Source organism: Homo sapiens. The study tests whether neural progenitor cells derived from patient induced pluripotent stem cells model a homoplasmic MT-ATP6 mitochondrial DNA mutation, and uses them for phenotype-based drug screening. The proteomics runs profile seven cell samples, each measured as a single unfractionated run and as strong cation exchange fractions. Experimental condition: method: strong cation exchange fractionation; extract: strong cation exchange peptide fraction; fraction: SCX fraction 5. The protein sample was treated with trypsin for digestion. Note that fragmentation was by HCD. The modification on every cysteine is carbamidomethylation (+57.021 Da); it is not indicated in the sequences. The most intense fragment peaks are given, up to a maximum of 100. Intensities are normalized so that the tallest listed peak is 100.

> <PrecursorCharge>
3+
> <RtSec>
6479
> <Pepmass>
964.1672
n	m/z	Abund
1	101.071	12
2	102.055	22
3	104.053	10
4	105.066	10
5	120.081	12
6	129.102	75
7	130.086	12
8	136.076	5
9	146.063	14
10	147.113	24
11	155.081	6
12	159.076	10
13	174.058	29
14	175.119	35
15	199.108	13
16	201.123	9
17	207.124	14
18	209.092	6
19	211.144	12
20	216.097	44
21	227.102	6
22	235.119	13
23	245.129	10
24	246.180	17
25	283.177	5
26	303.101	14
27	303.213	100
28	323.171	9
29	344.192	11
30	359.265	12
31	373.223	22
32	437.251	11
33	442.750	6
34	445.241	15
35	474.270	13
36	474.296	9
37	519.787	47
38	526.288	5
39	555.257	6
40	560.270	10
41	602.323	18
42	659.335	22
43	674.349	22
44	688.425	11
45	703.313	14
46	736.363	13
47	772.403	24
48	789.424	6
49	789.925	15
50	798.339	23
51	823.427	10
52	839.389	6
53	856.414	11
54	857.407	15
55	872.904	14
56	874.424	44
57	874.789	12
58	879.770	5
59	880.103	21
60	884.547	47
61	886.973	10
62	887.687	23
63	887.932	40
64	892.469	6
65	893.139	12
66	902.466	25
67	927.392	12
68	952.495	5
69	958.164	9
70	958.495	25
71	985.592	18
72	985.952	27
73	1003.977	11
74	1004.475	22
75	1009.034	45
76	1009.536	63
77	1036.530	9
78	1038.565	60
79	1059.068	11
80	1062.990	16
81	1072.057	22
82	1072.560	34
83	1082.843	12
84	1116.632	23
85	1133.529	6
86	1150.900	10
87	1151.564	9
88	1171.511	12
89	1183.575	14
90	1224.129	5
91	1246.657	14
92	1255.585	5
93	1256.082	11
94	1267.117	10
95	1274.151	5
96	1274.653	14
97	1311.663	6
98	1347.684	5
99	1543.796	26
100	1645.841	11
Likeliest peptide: SQKTDNTVPFKTPSNEMTPVTIDLVK
Est. probability: 0.99
Other possibilities: none found
Molecular formula: C126H208N32O43S | Share of listed intensity explained: 47% | Protein: PAX3- and PAX7-binding protein 1 (PAXBP1, Q9Y5B6) | Protein positions: 367-392 | Taxon: Homo sapiens | Observed mass: 2889.480 Da | Order not fixed by the main ion series: S1-Q2, N6-V8, P9-F10, P13-E16, P19-V20, T21-I22
Peak identities:
mz,ion
147.113,y1+ +K
246.180,y2+ +V
359.265,y3+ +L
474.296,y4+ +D
688.425,y6+ +TI
884.547,y8+ +PV
985.592,y9+ +T
1116.632,y10+ +M
1543.796,y14+
772.403,y14++
886.973,y16++ +KT
1009.034,y18++ +PF
1274.151,y23++
892.469,y24+++ +K
216.097,b2+ +SQ
344.192,b3+ +K
445.241,b4+ +T
560.270,b5+ +D
874.424,b8+ +NTV
1246.657,b11+ +PFK
1347.684,b12+ +T
674.349,b12++
887.932,b16++
1003.977,b18++ +MT
129.102,y1-H2O+
130.086,y1-NH3+
856.414,b8-H2O+
857.407,b8-NH3+
958.164,parent-H2O+++
958.495,parent-NH3+++
373.223,PFK internal
474.270,PFKT internal
526.288,PVTID internal
101.071,immonium Q
102.055,immonium E
104.053,immonium M
120.081,immonium F
1004.475,b18++ isotope
1009.536,y18++ isotope
1274.653,y23++ isotope